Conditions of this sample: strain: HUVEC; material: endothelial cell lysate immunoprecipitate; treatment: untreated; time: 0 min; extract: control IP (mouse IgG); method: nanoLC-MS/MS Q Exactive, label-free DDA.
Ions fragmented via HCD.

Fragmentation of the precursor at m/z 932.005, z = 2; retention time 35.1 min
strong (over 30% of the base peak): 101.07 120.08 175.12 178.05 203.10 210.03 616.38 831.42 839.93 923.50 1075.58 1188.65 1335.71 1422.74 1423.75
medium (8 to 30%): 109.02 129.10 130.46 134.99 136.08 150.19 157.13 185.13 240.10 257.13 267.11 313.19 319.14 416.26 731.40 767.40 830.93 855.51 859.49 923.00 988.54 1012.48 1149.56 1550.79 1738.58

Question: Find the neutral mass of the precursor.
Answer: 1861.995 Da, calculated as (m/z − 1.00728) × 2.

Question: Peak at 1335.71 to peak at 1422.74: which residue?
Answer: It works out to 87.03, which fits serine (S) (residue mass 87.03).

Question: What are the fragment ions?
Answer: 175.12 = y1 +R; 416.26 = y3 +LQ; 616.38 = y5 +SL; 731.40 = y6 +D; 859.49 = y7 +K; 988.54 = y8 +E; 1075.58 = y9 +S; 1188.65 = y10 +L; 1335.71 = y11 +F; 1422.74 = y12 +S; 1550.79 = y13 +Q; 839.93 = y14^2+ +Q; 185.13 = b2 +AL; 313.19 = b3 +Q; 767.40 = y13-NH3^2+; 830.93 = y14-H2O^2+; 831.42 = y14-NH3^2+; 157.13 = a2; 923.00 = precursor-H2O^2+; 923.50 = precursor-NH3^2+; 257.13 = internal-QQ; 101.07 = immonium Q; 120.08 = immonium F; 1423.75 = y12 iso1

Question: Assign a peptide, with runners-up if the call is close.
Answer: ALQQSFLSEKDSLLQR
How sure: 99%